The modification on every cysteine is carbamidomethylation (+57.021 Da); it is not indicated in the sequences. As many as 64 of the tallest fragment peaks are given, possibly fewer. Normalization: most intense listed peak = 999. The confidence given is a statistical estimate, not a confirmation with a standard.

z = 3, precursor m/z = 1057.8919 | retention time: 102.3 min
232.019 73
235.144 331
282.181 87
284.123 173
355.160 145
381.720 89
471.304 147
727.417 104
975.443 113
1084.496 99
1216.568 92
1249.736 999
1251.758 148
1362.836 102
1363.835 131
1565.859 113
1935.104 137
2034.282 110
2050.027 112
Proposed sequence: YVPDAASAEYAVGAIEAMLPAILQAANPARK
Probability: 60%
Runners-up: none of these (prob. 40%)
Fragment assignments: 235.144 -> a2, 282.181 -> internal LPA, 284.123 -> internal PDA, 355.160 -> internal PDAA, 471.304 -> y4, 727.417 -> y7, 1249.736 -> y12, 1362.836 -> y13, 1363.835 -> y13 isotope, 1935.104 -> y19

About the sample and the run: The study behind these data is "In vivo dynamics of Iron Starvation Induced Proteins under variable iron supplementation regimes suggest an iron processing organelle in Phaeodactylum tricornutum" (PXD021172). Species sampled: Phaeodactylum tricornutum. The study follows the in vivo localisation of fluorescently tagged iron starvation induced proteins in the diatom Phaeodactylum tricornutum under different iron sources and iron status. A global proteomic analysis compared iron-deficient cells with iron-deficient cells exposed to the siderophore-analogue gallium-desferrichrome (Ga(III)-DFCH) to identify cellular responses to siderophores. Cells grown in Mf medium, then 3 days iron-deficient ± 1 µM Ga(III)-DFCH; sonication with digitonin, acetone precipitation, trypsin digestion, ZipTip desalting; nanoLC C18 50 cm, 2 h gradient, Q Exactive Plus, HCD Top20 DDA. Conditions of this sample: material: cells. The proteins underwent trypsin digestion. Spectra were acquired on Q Exactive Plus.